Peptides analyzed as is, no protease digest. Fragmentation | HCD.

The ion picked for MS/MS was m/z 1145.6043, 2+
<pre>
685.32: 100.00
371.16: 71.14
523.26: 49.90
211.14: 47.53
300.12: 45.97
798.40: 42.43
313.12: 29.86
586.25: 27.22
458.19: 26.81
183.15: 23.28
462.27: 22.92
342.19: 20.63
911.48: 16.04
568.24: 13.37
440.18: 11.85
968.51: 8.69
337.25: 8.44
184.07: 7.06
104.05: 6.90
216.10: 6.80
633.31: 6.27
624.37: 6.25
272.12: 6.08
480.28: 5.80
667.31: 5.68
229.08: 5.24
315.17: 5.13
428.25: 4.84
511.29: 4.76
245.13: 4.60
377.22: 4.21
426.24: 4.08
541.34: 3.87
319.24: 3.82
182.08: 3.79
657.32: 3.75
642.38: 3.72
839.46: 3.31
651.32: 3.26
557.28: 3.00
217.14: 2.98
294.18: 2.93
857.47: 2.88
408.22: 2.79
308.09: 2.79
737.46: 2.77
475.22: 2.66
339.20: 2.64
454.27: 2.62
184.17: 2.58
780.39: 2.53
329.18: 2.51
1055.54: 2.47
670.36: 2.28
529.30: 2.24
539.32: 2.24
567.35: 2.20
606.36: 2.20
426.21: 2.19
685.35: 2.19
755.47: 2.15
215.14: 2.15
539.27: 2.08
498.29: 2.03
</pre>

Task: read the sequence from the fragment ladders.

The 2+ precursor ion, m/z 1145.6043, has neutral mass 2289.194 Da.

y fragments, read from the C-terminus, starting with one water and one proton (19.018):
y1 182.08: +163.06 = Y
y2 313.12: +131.04 = M
y3 426.21: +113.09 = L/I
y4 523.26: +97.05 = P
y5 651.32: +128.06 = Q
Between the last y ion and the whole peptide (MH+): 1638.88 = an unread stretch

b ions in order from the N-terminus, measured from a proton (1.007):
b2 229.08: +228.07 = a gap consistent with N + N
b3 300.12: +71.04 = A
b4 371.16: +71.04 = A
b5 458.19: +87.03 = S
b6 586.25: +128.06 = Q
b7 685.32: +99.07 = V
b8 798.40: +113.08 = L/I
b9 911.48: +113.08 = L/I
b10 968.51: +57.03 = G
b11 1055.54: +87.03 = S

Across the two ladders, b 1055.54 to the complement of y 651.32: 584.35 = an unread stretch

From these steps alone: {228.07}AASQVLLGS{584.35}QPLMY. Any L could be I.

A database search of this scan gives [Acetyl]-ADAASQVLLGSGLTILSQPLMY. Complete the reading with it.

[Acetyl]-AD weighs 228.075, for the gap of 228.07.
GLTILS weighs 584.353, for the gap of 584.35.
The peptide's calculated mass is 2289.193 Da.

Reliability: 99%
Identified fragments:
182.08 y1 +Y
313.12 y2 +M
426.21 y3 +L
523.26 y4 +P
651.32 y5 +Q
229.08 b2 +[Acetyl]-AD
300.12 b3 +A
371.16 b4 +A
458.19 b5 +S
586.25 b6 +Q
685.32 b7 +V
798.40 b8 +L
911.48 b9 +L
968.51 b10 +G
1055.54 b11 +S
440.18 b5-18
568.24 b6-18
667.31 b7-18
780.39 b8-18
272.12 a3
657.32 a7
183.15 internal PL-28
211.14 internal PL
215.14 internal LT
216.10 internal SQ
217.14 internal LM-28
245.13 internal LM
315.17 internal SQV
329.18 internal LSQ
339.20 internal QPL
342.19 internal PLM
426.24 internal LSQP
428.25 internal SQVL
104.05 M immonium